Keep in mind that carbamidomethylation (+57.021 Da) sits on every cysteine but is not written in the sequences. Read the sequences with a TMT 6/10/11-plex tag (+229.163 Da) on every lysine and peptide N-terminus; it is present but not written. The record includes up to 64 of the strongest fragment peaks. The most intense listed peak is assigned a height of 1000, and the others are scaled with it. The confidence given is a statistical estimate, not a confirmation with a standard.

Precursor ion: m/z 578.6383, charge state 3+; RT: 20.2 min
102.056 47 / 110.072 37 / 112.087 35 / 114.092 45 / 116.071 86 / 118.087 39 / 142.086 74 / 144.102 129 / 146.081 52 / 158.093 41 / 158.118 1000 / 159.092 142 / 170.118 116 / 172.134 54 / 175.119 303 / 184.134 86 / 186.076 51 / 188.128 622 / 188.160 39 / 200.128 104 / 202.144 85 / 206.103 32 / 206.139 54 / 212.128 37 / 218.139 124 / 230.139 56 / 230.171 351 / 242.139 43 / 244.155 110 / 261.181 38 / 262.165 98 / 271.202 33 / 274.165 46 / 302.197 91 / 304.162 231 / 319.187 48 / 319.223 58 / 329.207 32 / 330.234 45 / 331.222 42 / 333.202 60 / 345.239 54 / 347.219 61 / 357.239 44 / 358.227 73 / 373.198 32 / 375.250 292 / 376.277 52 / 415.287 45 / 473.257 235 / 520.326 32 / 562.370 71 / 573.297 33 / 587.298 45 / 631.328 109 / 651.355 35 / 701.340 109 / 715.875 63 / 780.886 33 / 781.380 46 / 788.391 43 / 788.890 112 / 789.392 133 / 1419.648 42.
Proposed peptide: QDNNWGKEER (confidence 99%)
Mods: only the fixed ones; Intensity explained: 28%; Bond coverage: 7 of 9; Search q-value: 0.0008; Protein match: Galectin-3 (Lgals3, P16110); Species: Mus musculus
Peak annotations: y1 at 175.119, y2 at 304.162, y8++ at 631.328, b1 at 358.227, b2 at 473.257, b3 at 587.298, b4 at 701.340, b7++ at 651.355, b8++ at 715.875, y1-NH3 at 158.093, a1 at 330.234, Imm-E at 102.056, Imm-R-NH3 at 112.087, Imm-W at 159.092, whole tag at 230.171

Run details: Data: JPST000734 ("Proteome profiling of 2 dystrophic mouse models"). The sample was taken from Mus musculus. Sample conditions: strain: C57BL/6 background; material: tibialis anterior muscle; health: mixed: healthy and Duchenne muscular dystrophy models; time: 16 weeks of age; multiplexed genotypes: wild type, mdx, mdx52 (3 mice each); fraction: IEF fraction 61. The proteins underwent trypsin digestion. Instrument and fragmentation method: Q Exactive, HCD.